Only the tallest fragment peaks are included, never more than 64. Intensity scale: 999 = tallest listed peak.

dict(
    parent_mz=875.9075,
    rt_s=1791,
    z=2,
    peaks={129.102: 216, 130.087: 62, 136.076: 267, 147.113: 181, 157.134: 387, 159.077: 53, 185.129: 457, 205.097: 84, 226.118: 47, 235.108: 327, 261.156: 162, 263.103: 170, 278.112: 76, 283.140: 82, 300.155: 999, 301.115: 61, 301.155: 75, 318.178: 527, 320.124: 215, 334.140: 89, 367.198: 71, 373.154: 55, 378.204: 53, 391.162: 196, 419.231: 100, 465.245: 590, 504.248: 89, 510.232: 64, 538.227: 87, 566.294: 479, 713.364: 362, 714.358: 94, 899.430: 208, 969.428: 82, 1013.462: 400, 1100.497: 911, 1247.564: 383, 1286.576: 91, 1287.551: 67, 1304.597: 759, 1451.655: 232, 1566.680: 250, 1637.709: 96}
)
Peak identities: 129.102 [y1-H2O+] | 130.087 [y1-NH3+] | 147.113 [y1+] | 157.134 [a2+] | 185.129 [b2+] | 205.097 [int FG] | 235.108 [int FS] | 261.156 [y2+] | 263.103 [int DF] | 300.155 [b3+] | 301.115 [int NE(+57.02)] | 301.155 [y3-NH3+] | 318.178 [y3+] | 320.124 [int DFG] | 334.140 [int E(+57.02)F] | 391.162 [int ADFG] | 465.245 [y4+] | 504.248 [b5+] | 566.294 [y5+] | 713.364 [y6+] | 899.430 [y7+] | 1013.462 [y8+] | 1100.497 [y9+] | 1247.564 [y10+] | 1286.576 [b11+] | 1287.551 [y11-NH3+] | 1304.597 [y11+] | 1451.655 [y12+] | 1566.680 [y13+] | 1637.709 [y14+]
Sequence: IADFGFSNE(+57.02)FTFGNK (0.90)
Modified residues: carbamidomethylation on E9; Intensity explained: 89%; Cleavages seen: 14 of 14; Protein: Serine/threonine-protein kinase MARK2 (MARK2, Q7KZI7); Protein positions: 191-205; Observed mass: 1749.800 Da

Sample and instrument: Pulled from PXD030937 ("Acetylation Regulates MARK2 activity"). Organism(s): Homo sapiens. Experimental condition: strain: 293A; material: immunopurified MARK2 gel band from transfected cells; genotype: MARK2-K82R (kinase inactive) overexpression. Enzyme used for proteolysis: trypsin. Data were collected with HCD fragmentation on Q Exactive HF.